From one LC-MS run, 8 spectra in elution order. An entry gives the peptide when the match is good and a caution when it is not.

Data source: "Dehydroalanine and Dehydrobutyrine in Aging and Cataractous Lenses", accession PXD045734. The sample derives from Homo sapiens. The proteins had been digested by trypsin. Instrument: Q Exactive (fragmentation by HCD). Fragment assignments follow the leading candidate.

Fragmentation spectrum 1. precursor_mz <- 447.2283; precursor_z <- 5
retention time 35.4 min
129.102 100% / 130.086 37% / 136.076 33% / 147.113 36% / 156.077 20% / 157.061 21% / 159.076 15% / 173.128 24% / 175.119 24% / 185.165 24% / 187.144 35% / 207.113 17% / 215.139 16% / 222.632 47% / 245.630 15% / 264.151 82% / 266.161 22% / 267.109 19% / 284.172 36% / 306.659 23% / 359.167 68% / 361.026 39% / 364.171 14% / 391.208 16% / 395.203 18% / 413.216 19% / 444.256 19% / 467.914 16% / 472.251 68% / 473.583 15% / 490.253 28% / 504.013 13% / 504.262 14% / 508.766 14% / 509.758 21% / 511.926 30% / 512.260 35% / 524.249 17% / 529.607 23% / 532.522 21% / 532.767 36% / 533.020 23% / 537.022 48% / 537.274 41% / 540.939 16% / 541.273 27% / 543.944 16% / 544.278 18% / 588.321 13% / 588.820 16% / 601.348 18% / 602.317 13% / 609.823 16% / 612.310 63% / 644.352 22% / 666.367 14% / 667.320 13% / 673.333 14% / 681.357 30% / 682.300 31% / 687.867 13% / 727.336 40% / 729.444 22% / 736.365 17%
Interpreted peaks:
147.113: y1
284.172: y2
413.216: y3
207.113: y3²⁺
541.273: y4
612.310: y5
306.659: y5²⁺
727.336: y6
364.171: y6²⁺
543.944: y13³⁺
359.167: b3
472.251: b4
602.317: b10²⁺
687.867: b11²⁺
540.939: b13³⁺
129.102: y1-H2O
130.086: y1-NH3
266.161: y2-H2O
395.203: y3-H2O
524.249: y4-NH3
444.256: a4
391.208: SFR internal
544.278: y13³⁺ isotope
Potential peptides:
#1 SDRLMSFRPIK(carb)MDAQEHK | 85%
Modifications: carbamylation on K11; Mass error: +5.0 ppm; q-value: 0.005; Protein's organism: Homo sapiens

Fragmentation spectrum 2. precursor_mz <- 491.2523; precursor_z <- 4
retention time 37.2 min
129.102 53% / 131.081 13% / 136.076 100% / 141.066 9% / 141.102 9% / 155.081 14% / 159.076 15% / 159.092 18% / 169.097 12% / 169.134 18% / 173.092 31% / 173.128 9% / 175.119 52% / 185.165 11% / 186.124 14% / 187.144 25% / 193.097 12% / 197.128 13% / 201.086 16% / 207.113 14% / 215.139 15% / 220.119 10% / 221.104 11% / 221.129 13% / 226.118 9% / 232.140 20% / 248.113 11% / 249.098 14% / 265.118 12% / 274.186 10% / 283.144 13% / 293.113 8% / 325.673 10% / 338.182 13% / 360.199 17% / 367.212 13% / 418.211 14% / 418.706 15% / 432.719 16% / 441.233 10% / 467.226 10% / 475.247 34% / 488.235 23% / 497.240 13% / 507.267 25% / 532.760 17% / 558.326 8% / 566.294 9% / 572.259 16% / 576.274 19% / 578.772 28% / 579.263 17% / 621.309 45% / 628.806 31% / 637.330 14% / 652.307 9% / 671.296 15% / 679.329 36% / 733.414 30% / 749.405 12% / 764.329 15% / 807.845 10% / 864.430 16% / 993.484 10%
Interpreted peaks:
175.119: y1
232.140: y2
360.199: y3
507.267: y4
621.309: y5
749.405: y6
864.430: y7
432.719: y7²⁺
497.240: y8²⁺
578.772: y9²⁺
652.307: y10²⁺
159.076: b1
558.326: b5
488.235: y8-H2O²⁺
131.081: a1
136.076: imm(Y)
Potential peptides:
#1 (cam)-TGTKITFYEDKNFQGR | 50%
#2 TGTK(cam)ITFYEDKNFQGR | 20%

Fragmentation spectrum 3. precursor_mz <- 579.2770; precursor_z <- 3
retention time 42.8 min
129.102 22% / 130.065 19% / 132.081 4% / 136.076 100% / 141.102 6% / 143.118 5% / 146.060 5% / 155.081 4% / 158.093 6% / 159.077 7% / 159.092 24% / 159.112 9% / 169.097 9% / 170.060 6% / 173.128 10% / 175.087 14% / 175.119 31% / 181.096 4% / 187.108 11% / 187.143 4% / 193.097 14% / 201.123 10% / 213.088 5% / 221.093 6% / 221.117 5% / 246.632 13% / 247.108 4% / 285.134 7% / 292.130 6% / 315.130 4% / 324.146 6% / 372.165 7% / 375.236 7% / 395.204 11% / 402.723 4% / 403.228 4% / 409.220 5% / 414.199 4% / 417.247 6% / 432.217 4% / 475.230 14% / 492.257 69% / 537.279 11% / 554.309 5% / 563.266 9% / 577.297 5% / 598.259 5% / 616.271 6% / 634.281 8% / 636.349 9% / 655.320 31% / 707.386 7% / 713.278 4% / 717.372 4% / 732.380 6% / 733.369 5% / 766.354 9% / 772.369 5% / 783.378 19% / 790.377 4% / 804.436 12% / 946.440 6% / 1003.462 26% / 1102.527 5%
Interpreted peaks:
175.119: y1
395.204: y3
492.257: y4
246.632: y4²⁺
655.320: y5
783.378: y6
946.440: y7
1003.462: y8
1102.527: y9
187.108: b2
634.281: b6
790.377: b8
158.093: y1-NH3
475.230: y4-NH3
766.354: y6-NH3
169.097: b2-H2O
414.199: b5-H2O
616.271: b6-H2O
772.369: b8-H2O
159.112: a2
155.081: PG internal
159.077: GT internal
193.097: GY-CO internal
221.093: GY internal
292.130: YQ internal
136.076: imm(Y)
159.092: imm(W)
Potential peptides:
#1 VSSGTW(ox)VGYQYPGYR | 75%

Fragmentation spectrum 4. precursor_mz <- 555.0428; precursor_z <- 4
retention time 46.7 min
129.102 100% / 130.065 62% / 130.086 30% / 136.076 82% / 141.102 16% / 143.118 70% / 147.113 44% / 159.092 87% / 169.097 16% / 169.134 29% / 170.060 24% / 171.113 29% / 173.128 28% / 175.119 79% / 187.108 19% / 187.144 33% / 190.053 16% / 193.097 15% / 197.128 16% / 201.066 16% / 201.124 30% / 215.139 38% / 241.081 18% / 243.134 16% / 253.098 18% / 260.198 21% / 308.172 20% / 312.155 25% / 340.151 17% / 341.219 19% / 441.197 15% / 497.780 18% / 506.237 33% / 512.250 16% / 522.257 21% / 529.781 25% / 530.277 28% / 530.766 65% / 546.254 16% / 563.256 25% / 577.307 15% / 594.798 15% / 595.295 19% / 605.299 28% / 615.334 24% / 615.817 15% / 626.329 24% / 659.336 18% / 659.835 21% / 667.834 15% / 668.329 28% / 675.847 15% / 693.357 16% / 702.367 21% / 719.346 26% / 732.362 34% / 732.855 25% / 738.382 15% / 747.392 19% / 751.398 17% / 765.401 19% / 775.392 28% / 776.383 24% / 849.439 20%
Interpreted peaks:
147.113: y1
260.198: y2
615.334: y5
308.172: y5²⁺
702.367: y6
849.439: y7
522.257: y8²⁺
693.357: y11²⁺
506.237: b4
605.299: b5
719.346: b6
129.102: y1-H2O
130.086: y1-NH3
577.307: y9-H2O²⁺
675.847: b11-H2O²⁺
Potential peptides:
#1 DRFSVNLDVKH(cam)FSPEELK | 60%
#2 DRFSVNLDVK(cam)HFSPEELK | 10%

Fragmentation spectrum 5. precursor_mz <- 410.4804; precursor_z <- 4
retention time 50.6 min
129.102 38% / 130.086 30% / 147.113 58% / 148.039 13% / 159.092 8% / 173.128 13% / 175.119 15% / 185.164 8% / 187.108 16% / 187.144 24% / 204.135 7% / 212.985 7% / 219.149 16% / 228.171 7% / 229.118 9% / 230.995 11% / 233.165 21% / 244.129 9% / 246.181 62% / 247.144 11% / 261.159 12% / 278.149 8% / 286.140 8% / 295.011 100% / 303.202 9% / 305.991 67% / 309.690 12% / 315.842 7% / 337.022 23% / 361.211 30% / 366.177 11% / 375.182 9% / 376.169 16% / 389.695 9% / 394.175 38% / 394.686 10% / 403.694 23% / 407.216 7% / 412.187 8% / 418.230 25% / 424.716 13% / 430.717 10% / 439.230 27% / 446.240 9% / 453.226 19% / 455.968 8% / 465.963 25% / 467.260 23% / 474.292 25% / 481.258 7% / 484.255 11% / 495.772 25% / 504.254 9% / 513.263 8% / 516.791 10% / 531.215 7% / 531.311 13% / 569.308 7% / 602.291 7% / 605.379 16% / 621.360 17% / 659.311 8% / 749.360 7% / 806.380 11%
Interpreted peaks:
147.113: y1
246.181: y2
361.211: y3
474.292: y4
621.360: y5
531.215: b4
659.311: b5
806.380: b6
403.694: b6²⁺
453.226: b7²⁺
129.102: y1-H2O
130.086: y1-NH3
228.171: y2-H2O
394.686: b6-H2O²⁺
Potential peptides:
#1 (cam)-SDRDKFVIFLDVK | 60%
#2 SDRD(cam)KFVIFLDVK | 5%
#3 SD(cam)RDKFVIFLDVK | 5%

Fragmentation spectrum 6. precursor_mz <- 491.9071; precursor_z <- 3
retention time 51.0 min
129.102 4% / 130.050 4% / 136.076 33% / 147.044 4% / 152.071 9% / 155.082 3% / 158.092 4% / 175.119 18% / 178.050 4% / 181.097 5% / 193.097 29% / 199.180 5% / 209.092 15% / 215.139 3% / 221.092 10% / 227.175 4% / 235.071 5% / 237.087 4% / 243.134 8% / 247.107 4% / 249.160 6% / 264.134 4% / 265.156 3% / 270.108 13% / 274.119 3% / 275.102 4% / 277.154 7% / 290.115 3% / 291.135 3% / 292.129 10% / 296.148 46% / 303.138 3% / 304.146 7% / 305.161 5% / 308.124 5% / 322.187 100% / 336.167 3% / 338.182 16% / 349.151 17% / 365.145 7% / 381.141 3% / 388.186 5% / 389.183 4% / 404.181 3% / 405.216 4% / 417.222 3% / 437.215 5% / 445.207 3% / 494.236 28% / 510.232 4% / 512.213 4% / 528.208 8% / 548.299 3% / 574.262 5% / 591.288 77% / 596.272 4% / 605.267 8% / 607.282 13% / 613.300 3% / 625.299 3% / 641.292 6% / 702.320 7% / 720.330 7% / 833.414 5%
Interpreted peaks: no assignments
Potential peptides: no confident match

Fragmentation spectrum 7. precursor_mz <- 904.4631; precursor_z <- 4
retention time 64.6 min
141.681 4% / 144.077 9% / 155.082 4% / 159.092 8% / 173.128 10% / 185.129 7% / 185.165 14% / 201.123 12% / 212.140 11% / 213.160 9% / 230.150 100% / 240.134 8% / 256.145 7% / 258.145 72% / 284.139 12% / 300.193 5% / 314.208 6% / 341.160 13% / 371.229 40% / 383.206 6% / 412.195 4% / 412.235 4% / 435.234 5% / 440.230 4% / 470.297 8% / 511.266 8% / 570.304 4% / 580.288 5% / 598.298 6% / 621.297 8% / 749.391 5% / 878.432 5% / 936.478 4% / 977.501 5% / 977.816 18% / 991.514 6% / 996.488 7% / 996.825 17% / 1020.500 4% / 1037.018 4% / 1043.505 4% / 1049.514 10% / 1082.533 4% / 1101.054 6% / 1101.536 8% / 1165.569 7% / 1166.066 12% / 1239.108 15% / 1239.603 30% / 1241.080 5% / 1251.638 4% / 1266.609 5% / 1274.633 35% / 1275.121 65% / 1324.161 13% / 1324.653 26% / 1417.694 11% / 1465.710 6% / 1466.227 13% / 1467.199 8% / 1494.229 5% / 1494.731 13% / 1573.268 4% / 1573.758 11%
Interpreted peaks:
435.234: y3
621.297: y5
749.391: y6
878.432: y7
991.514: y8
936.478: y15²⁺
1037.018: y17²⁺
1101.054: y18²⁺
1165.569: y19²⁺
1239.108: y20²⁺
1274.633: y21²⁺
1324.161: y22²⁺
1465.710: y24²⁺
1494.229: y25²⁺
996.488: y25³⁺
1573.268: y27²⁺
258.145: b2
371.229: b3
470.297: b4
1494.731: y12-NH3
240.134: b2-H2O
230.150: a2
155.082: GP internal
185.165: IV-CO internal
213.160: IV internal
256.145: PW-CO internal
284.139: PW internal
300.193: IVS internal
341.160: GPW internal
383.206: PWV internal
412.195: AGPW internal
440.230: GPWV internal
159.092: imm(W)
996.825: y25³⁺ isotope
1166.066: y19²⁺ isotope
1239.603: y20²⁺ isotope
1324.653: y22²⁺ isotope
1573.758: y27²⁺ isotope
Potential peptides:
#1 (cam)-SIIVSAGPWVAFEQSNFRGEMFILEKGEYPR | 70%

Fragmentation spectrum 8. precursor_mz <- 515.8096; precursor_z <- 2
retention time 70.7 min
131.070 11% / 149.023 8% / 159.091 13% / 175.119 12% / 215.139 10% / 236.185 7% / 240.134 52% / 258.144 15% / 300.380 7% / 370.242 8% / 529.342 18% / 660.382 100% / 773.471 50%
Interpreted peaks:
175.119: y1
660.382: y5
773.471: y6
258.144: b2
370.242: y3-NH3
240.134: b2-H2O
Potential peptides:
#1 EKILC(cam)VLR | 75%